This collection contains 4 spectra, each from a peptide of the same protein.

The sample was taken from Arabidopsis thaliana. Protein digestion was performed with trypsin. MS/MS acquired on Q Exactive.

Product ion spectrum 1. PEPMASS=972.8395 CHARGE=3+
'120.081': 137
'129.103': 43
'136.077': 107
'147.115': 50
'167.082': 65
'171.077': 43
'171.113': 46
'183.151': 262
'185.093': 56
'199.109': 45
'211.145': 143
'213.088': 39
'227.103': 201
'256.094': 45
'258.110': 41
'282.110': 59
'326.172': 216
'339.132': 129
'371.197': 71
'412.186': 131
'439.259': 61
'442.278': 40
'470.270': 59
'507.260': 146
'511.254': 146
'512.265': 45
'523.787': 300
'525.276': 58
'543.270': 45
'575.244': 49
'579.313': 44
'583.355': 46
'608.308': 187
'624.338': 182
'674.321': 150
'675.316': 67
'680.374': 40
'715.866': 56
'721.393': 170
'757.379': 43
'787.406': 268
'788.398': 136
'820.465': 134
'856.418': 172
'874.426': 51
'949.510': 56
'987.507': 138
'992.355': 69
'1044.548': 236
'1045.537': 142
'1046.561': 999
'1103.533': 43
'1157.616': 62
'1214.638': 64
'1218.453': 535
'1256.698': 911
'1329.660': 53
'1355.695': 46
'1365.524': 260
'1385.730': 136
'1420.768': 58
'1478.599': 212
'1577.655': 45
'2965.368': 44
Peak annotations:
129.103: y1-H2O
136.077: imm Y
147.115: y1
171.113: LG internal
183.151: PI-CO internal
185.093: PD-CO internal
199.109: EP-CO internal
211.145: PI internal
213.088: PD internal
227.103: EP internal
326.172: PEV internal
412.186: PDAQ internal
439.259: IPEV internal
507.260: y5
511.254: PDAQV internal
523.787: y10++
575.244: b5
608.308: y6
624.338: PDAQVI internal
674.321: b6
721.393: y7
787.406: b7
820.465: y8
856.418: b8-H2O
874.426: b8
949.510: y9
987.507: b9
1044.548: b10
1046.561: y10
1157.616: b11
1214.638: b12
1256.698: y12
1329.660: b13
1385.730: y13
Top hit: YPDAQVISLGIGDTTEPIPEVITSAMAK - fairly high, 95%

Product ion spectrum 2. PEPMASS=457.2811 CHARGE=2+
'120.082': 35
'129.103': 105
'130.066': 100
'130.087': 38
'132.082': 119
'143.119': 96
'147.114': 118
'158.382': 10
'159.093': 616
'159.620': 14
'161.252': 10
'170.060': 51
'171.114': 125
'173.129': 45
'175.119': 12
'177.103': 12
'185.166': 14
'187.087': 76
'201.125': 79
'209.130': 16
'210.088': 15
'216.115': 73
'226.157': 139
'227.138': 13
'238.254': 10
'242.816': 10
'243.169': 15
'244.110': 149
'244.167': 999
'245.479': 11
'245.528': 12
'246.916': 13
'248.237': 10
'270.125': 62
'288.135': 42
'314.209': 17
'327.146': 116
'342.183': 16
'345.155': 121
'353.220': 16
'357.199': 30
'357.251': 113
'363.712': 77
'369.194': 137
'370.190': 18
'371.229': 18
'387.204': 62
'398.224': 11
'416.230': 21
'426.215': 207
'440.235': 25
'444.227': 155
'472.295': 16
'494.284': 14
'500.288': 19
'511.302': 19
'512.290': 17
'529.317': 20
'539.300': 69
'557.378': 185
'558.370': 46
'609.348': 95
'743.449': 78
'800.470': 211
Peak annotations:
129.103: y1-H2O
130.087: y1-NH3
143.119: a2
147.114: y1
159.093: imm W
171.114: b2
173.129: TV-CO internal
201.125: TV internal
216.115: GW-CO internal
226.157: y2-H2O
227.138: y2-NH3
244.110: GW internal
244.167: y2
270.125: WT-H2O internal
288.135: WT internal
314.209: TVI internal
327.146: GWT-H2O internal
345.155: GWT internal
357.199: b3
357.251: y3
363.712: y6-NH3++
369.194: WTV-H2O internal
387.204: WTV internal
440.235: b4-H2O
444.227: GWTV internal
500.288: WTVI internal
539.300: b5-H2O
743.449: y6
800.470: y7
Top hit: LGWTVIPK - high, 99%

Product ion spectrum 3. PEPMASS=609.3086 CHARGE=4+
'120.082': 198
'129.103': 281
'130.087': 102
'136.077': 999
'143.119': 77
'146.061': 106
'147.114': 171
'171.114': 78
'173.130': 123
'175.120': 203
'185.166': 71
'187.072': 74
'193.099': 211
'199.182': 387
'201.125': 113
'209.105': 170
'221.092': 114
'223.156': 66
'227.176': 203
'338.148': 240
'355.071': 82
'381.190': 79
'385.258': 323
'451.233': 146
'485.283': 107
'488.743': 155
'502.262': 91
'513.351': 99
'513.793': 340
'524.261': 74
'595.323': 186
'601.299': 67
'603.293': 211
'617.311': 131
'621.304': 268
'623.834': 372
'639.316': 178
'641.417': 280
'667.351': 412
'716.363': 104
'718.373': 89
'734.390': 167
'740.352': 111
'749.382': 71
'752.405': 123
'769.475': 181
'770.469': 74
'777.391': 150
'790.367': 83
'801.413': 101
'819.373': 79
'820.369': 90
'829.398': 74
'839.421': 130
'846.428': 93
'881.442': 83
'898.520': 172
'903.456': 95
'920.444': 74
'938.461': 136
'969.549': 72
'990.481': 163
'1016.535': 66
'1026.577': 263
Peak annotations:
136.077: imm Y
173.130: LS-CO internal
175.120: y1
187.072: EG internal
193.099: GY-CO internal
201.125: LS internal
209.105: b2
221.092: GY internal
338.148: b3
385.258: y3
451.233: b4
485.283: y9++
513.351: y4
513.793: y10++
595.323: y11++
621.304: b6-H2O
623.834: y12++
639.316: b6
641.417: y6
667.351: y13++
734.390: b7-H2O
752.405: b7
769.475: y7
777.391: y15++
881.442: b8
898.520: y8
920.444: b9-H2O
938.461: b9
969.549: y9
1026.577: y10
Top hit: AHELSTIEGYSGYGAEQGAKPLR - high, 99%

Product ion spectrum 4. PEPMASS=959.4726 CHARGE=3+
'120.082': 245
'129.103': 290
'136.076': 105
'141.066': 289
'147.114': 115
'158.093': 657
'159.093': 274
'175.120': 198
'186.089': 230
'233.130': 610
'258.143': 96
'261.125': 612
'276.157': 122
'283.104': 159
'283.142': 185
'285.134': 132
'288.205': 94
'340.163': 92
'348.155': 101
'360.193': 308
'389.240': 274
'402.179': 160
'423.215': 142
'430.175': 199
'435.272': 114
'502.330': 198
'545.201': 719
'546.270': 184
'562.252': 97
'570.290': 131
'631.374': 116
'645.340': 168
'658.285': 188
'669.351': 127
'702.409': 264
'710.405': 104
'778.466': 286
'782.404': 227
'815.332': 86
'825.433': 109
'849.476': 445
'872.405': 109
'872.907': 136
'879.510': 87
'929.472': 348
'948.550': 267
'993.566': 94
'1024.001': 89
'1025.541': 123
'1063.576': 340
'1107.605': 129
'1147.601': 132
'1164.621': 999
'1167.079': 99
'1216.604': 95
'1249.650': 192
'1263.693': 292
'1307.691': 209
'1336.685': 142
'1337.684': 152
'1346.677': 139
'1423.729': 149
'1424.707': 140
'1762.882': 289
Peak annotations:
120.082: imm F
129.103: y1-H2O
136.076: imm Y
147.114: y1
158.093: a2
159.093: imm W
186.089: b2
258.143: y2-H2O
276.157: y2
283.142: b3
340.163: PNQ internal
360.193: PYV internal
389.240: y3
423.215: WVH internal
502.330: y4
570.290: WVHF internal
631.374: y5
645.340: PYVWV internal
702.409: y6
782.404: PYVWVH internal
849.476: y7
948.550: y8
1024.001: y17++
1063.576: y9
1249.650: y10
1336.685: y11
1337.684: y22-NH3++
1423.729: y12
1762.882: y15
Top hit: NAPYVWVHFPNQSSWDVFAEILEK - fairly high, 90%

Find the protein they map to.
LL-diaminopimelate aminotransferase, chloroplastic (DAP, Q93ZN9).

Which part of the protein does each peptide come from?
YPDAQVISLGIGDTTEPIPEVITSAMAK (88-115), AHELSTIEGYSGYGAEQGAKPLR (117-139), LGWTVIPK (314-321), NAPYVWVHFPNQSSWDVFAEILEK (396-419).

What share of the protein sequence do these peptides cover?
They cover 18% of the protein, 83 of its 461 residues.